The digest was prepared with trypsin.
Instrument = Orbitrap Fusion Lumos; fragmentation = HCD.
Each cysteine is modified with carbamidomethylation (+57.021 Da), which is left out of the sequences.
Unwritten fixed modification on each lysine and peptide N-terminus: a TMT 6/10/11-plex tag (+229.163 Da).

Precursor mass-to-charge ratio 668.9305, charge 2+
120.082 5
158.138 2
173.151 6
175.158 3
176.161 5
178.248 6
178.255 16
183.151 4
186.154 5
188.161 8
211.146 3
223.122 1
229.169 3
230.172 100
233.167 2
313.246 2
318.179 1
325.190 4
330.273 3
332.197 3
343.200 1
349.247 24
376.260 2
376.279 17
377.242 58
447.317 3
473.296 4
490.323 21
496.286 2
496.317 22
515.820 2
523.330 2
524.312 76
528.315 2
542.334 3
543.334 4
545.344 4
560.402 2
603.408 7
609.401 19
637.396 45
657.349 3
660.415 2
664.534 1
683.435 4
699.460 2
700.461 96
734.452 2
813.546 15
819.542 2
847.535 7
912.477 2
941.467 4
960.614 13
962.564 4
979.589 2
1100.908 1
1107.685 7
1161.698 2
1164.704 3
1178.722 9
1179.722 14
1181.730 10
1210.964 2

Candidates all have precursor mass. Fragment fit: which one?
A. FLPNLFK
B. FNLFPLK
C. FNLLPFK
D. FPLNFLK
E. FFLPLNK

E
Count the b and y ions that match: 5 for A, 3 for B, 3 for C, 3 for D and 11 for E.

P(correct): 0.99
Peak annotations: {"376.28": "y1 +K", "490.32": "y2 +N", "603.41": "y3 +L", "700.46": "y4 +P", "813.55": "y5 +L", "960.61": "y6 +F", "377.24": "b1 +F", "524.31": "b2 +F", "637.40": "b3 +L", "734.45": "b4 +P", "847.54": "b5 +L", "473.30": "y2-NH3", "683.44": "y4-NH3", "349.25": "a1", "496.32": "a2", "609.40": "a3", "819.54": "a5", "660.42": "parent-NH3++", "183.15": "int(LP-CO)", "211.15": "int(LP)", "325.19": "int(PLN)", "120.08": "immonium F", "230.17": "intact tag"}